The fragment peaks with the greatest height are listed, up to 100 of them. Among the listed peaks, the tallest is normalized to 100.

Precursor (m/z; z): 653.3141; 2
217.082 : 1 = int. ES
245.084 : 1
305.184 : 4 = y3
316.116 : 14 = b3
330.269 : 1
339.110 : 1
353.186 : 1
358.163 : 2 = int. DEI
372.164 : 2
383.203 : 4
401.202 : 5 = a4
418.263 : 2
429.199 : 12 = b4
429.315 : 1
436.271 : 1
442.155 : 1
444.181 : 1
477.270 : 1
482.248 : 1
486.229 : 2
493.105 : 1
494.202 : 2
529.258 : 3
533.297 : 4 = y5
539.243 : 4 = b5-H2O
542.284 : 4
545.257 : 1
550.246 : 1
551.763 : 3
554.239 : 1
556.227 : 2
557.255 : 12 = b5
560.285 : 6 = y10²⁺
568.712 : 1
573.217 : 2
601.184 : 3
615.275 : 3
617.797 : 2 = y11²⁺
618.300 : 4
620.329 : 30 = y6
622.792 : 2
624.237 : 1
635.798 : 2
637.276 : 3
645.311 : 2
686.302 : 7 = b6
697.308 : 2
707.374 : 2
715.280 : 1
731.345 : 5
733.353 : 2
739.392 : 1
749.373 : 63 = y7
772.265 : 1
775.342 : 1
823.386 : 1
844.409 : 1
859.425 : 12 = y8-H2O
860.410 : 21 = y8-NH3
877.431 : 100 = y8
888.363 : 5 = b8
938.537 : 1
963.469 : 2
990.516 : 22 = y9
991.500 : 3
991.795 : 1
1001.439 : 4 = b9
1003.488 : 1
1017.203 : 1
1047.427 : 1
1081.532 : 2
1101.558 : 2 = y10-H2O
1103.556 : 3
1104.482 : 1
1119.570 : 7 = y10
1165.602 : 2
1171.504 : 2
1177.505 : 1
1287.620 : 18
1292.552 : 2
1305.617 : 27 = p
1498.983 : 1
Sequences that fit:
1) ADEIQESDIGTK [99%]
Mods: none | Intensity explained: 74% | Backbone bonds with an ion: 9 of 11 | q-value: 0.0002 | Measured neutral mass: 1304.614 Da | Order not shown by the fragments: G10-K12

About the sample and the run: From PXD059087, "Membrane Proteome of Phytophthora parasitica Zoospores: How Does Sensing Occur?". Taxon: Phytophthora nicotianae. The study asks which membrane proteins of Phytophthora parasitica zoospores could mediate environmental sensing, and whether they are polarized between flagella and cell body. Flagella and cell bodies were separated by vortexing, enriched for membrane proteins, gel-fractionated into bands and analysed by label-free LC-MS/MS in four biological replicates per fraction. Flagella and cell bodies separated, membrane proteins enriched (Mem-PER kit), SDS-PAGE gel bands trypsin-digested, C18 desalted; nanoElute C18 Aurora column, timsTOF Pro, positive DDA-PASEF, PEAKS label-free quantification. Conditions of this sample: material: zoospore flagella membrane fraction; time: zoospore stage; medium: V8 liquid medium, then 2% water agar for 7 days, zoospores released in water; extract: membrane-enriched (Mem-PER), SDS-PAGE gel band in-gel tryptic digest. Enzyme used for proteolysis: trypsin. Instrument | timsTOF Pro.